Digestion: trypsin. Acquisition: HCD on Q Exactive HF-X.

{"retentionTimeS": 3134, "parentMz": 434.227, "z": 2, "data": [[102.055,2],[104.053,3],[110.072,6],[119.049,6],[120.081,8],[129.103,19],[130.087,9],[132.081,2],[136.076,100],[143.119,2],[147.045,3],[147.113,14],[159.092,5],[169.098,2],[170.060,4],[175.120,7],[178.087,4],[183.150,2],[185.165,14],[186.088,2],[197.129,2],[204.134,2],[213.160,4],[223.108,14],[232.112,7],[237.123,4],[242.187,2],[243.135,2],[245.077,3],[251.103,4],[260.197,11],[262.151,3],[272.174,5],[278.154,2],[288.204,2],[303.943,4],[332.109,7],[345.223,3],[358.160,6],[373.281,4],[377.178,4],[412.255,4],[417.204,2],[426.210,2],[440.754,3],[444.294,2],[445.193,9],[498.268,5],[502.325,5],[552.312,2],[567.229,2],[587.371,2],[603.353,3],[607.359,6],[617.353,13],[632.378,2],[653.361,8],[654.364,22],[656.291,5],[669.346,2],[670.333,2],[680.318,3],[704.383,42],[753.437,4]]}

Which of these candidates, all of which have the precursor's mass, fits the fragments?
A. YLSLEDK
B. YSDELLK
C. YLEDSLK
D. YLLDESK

Answer: B, YSDELLK. Matched fragment ions of the b and y series: 2 for A, 7 for B, 3 for C and 2 for D.

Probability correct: 0.99
Identified fragments: E immonium (102.055) | y1-H2O (129.103) | y1-NH3 (130.087) | Y immonium (136.076) | y1 (147.113) | a2 (223.108) | y2-H2O (242.187) | internal EL (243.135) | internal DE (245.077) | b2 (251.103) | y2 (260.197) | internal SDE (332.109) | internal DEL (358.160) | y3 (373.281) | internal SDEL (445.193) | y4 (502.325) | y5 (617.353) | y6 (704.383)